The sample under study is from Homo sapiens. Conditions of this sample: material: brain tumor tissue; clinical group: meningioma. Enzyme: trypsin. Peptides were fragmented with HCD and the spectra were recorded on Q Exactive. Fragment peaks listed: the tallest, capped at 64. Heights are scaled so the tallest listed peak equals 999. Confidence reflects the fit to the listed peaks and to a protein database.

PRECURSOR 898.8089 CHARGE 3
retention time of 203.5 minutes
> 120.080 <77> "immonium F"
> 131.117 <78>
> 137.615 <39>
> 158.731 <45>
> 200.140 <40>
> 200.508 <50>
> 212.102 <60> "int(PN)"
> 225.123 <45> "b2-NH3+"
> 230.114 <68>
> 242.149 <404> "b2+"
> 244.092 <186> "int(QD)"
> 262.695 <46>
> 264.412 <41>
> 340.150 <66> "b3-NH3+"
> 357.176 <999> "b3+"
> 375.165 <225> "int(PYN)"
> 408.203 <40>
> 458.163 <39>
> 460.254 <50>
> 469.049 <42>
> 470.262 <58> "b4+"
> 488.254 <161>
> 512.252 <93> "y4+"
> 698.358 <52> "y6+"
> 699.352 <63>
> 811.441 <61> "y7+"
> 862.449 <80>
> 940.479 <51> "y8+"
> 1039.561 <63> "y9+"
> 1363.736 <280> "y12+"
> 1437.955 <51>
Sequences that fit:
1) LQDIPYNIFNLPNIVELSVGH[+57.0215]NK (confidence 35%)
Neutral mass: 2693.405 Da